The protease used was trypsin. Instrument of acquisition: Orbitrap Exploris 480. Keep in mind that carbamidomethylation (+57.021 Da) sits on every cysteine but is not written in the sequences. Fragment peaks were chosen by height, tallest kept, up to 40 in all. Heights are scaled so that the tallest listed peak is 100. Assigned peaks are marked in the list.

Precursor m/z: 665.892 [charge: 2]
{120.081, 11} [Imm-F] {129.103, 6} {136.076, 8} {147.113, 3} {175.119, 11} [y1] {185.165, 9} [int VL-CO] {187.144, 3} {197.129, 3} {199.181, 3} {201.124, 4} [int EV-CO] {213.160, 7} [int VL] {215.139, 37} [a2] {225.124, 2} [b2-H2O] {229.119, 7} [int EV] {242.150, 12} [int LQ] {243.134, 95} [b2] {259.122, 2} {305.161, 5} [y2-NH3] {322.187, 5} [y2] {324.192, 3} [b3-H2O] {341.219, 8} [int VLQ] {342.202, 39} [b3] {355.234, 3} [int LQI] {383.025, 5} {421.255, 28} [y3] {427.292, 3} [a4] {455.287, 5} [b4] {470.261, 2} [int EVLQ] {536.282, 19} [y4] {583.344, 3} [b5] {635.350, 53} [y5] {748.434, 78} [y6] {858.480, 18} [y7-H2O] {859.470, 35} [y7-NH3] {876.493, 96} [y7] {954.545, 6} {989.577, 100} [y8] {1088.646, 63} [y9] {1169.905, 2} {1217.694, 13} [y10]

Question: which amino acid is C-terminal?
Arginine, symbol R.

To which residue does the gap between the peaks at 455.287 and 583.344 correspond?
It works out to 128.057, which fits glutamine (Q) (residue mass 128.059).

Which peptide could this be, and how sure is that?
LEVLQIVDVFR
Match confidence: firm, 99%
Next best: n/a

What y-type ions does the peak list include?
y1, y2, y3, y4, y5, y6, y7, y8, y9 and y10.

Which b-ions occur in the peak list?
b2, b3, b4 and b5.

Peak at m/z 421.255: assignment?
Identity of m/z 421.255: y3 - the last 3 residues (VFR), charge 1+.

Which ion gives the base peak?
At m/z 989.577 the ion is y8, which denotes the last 8 residues (LQIVDVFR), charge 1+.